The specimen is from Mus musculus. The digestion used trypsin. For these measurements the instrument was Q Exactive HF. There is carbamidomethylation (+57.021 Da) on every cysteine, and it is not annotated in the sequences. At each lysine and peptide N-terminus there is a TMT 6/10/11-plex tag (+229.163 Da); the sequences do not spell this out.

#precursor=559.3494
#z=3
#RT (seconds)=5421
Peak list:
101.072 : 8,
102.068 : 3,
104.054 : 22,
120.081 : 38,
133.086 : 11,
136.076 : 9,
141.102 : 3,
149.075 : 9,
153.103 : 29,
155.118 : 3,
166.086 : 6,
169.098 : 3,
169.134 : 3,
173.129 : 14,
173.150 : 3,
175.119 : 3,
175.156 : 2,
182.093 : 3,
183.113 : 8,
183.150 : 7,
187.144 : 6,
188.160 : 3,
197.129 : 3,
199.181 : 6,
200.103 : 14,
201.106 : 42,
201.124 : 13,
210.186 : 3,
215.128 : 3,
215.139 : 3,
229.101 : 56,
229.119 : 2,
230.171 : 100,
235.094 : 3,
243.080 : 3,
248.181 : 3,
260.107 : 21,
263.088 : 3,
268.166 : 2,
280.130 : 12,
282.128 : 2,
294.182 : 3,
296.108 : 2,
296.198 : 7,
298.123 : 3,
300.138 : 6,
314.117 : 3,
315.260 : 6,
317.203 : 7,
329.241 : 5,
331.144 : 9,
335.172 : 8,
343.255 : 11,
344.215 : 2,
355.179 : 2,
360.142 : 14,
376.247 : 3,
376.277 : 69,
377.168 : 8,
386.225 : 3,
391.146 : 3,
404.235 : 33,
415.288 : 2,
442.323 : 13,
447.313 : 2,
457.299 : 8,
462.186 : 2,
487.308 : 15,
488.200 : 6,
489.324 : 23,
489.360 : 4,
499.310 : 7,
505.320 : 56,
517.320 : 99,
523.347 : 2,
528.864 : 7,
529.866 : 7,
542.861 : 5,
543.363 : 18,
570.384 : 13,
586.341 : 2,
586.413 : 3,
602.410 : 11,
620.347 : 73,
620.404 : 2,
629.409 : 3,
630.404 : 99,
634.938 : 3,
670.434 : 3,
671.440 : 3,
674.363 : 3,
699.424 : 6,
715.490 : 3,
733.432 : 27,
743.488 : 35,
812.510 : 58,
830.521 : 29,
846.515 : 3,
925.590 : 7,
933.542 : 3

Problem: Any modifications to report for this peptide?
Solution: No modification to report.

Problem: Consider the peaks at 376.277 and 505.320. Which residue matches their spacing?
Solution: Taking the difference yields 129.043, in agreement with glutamate (E), residue mass 129.043.

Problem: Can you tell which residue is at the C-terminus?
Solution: Lysine, written K.

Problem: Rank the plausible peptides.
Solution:
1) SSILLSLIDEK: secure, 99%

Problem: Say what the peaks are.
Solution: 230.171 is cleaved tag; 517.320 is b(3); 630.404 is b(4); 620.347 is y(3); 376.277 is y(1); 812.510 is b(6)-H2O; 505.320 is y(2); 743.488 is b(5); 404.235 is b(2); 830.521 is b(6); 733.432 is y(4); 489.324 is a(3); 487.308 is y(2)-H2O; 173.129 is int SI-CO; 201.124 is int SI; 602.410 is a(4); 183.113 is int SI-H2O; 317.203 is b(1); 925.590 is b(7)-H2O; 499.310 is b(3)-H2O; 386.225 is b(2)-H2O; 846.515 is y(5); 933.542 is y(6); 715.490 is a(5); 229.119 is int ID

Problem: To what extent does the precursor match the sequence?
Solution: Theory gives m/z 559.3464; the error is then +5.4 ppm.

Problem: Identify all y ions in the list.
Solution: y1, y2, y3, y4, y5 and y6.

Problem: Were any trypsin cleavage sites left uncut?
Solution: Zero missed sites.